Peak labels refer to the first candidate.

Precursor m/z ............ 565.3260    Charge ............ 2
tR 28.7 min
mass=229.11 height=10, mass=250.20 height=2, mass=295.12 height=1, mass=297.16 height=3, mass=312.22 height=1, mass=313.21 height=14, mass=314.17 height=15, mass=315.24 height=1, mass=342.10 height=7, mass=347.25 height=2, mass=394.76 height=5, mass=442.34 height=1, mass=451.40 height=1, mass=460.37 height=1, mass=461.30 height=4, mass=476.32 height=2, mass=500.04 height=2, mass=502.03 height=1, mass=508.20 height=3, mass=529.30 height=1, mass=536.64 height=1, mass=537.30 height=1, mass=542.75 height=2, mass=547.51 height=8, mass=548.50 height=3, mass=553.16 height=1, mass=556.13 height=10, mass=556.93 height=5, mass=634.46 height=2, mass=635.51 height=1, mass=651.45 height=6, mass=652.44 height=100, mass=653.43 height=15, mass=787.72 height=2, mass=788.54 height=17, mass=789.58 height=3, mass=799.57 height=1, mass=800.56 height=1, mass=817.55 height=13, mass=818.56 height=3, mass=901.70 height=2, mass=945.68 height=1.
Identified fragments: y(2) (313.21), y(5) (652.44), y(6) (788.54), y(6)^2 (394.76), b(3) (229.11), b(4) (342.10), b(8) (817.55), y(5)-18 (634.46), b(5)-17 (461.30), a(4) (314.17), prec-18^2 (556.13), y(5) M+1 (653.43), b(8) M+1 (818.56)
Plausible peptides:
  GGNLK[Label:13C(6)15N(2)]PLEQR[Label:13C(6)15N(4)] 0.99
Calculated mass: 1128.6370 Da
Precursor mass error: +0.4 ppm
Matched intensity: 77%
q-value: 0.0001
Order not shown by the fragments: G1-N3, P6-E8, Q9-R10

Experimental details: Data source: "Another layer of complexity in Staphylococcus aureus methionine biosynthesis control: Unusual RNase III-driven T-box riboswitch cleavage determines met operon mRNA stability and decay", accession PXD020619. This one is from Staphylococcus aureus subsp. aureus str. Newman. The protease here was trypsin. For these spectra the fragmentation method was CID. Fragments were measured at unit resolution, so match them within 0.5 m/z.